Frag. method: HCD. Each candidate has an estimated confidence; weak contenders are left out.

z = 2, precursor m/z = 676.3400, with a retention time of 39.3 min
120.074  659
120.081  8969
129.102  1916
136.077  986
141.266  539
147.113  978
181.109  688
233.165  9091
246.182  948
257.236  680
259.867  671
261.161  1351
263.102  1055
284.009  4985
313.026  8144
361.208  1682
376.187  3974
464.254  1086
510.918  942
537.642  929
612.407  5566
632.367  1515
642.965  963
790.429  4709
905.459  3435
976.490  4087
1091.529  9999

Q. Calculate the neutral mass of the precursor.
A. Result 1350.665 Da; calc: (m/z − 1.00728) × 2.

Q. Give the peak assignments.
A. immonium F (120.081), y1-H2O (129.102), y1 (147.113), a2 (233.165), y2 (246.182), b2 (261.161), internal-FD (263.102), y3 (361.208), b3 (376.187), y6 (632.367), y8 (790.429), y9 (905.459), y10 (976.490), y11 (1091.529)

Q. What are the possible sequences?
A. LFDADGTGTIDVK
Estimated confidence: confident
Also possible: n/a

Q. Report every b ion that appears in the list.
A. b2 and b3.